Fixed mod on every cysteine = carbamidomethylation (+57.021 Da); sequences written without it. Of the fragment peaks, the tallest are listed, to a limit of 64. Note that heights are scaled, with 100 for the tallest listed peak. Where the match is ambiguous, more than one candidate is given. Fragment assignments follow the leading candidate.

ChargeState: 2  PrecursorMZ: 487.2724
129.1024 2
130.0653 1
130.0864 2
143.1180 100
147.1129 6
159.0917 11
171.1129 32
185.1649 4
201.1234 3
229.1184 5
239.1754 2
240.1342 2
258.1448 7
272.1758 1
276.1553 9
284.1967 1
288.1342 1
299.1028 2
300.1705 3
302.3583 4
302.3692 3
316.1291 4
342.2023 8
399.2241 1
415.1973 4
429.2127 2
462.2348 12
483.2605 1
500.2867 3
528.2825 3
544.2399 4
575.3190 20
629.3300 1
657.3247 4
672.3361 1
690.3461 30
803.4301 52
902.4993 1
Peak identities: 129.10 = y1-H2O; 130.09 = y1-NH3; 143.12 = a2; 147.11 = y1; 159.09 = imm(W); 171.11 = b2; 201.12 = int ID-CO; 229.12 = int ID; 258.14 = y2-H2O; 272.18 = int LW-CO; 276.16 = y2; 284.20 = b3; 288.13 = int WE-CO; 300.17 = int LW; 316.13 = int WE; 342.20 = int IDL; 399.22 = b4; 415.20 = int DLW; 429.21 = int LWE; 462.23 = y3; 528.28 = int IDLW; 544.24 = int DLWE; 575.32 = y4; 672.34 = y5-H2O; 690.35 = y5; 803.43 = y6; 902.50 = y7
ID: AVIDLWEK
Match confidence: 99%
Mods: none
Chemical formula: C46H72N10O13
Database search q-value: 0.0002
Peptide ends: one end was not made by the enzyme

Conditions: Species: Legionella pneumophila. Cleaved with trypsin. The instrument in this experiment was Q Exactive; ions were fragmented by HCD.